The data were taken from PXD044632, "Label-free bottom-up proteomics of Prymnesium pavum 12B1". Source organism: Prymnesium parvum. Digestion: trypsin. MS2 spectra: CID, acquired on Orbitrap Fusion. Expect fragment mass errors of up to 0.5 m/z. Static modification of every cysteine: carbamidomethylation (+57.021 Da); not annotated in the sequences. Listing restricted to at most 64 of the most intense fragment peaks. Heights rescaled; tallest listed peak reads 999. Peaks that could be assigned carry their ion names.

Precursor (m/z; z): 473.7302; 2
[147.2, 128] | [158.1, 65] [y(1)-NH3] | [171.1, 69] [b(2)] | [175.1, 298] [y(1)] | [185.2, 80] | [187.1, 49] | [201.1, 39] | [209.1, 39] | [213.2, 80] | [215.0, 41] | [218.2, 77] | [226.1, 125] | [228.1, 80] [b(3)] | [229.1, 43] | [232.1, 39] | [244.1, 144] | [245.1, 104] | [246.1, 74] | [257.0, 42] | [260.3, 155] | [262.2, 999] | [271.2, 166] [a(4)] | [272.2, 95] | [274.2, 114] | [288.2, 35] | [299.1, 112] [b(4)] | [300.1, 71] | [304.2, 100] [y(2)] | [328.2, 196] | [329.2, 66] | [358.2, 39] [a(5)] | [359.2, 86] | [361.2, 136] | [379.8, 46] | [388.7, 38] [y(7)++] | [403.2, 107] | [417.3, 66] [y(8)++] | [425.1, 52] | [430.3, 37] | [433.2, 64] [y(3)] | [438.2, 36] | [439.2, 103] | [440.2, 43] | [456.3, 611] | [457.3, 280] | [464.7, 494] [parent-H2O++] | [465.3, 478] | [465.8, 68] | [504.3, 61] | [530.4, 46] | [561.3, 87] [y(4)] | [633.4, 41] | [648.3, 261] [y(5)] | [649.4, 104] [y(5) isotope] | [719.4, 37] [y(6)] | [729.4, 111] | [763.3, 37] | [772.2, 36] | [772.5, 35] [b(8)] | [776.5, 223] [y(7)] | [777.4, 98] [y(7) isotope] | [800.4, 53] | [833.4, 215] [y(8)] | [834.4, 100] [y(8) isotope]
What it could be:
#1 IGGASQEER 99%
Modified residues: none
Matched intensity: 34%
Cleavages seen: 8 of 8
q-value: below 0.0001
Species: Prymnesium parvum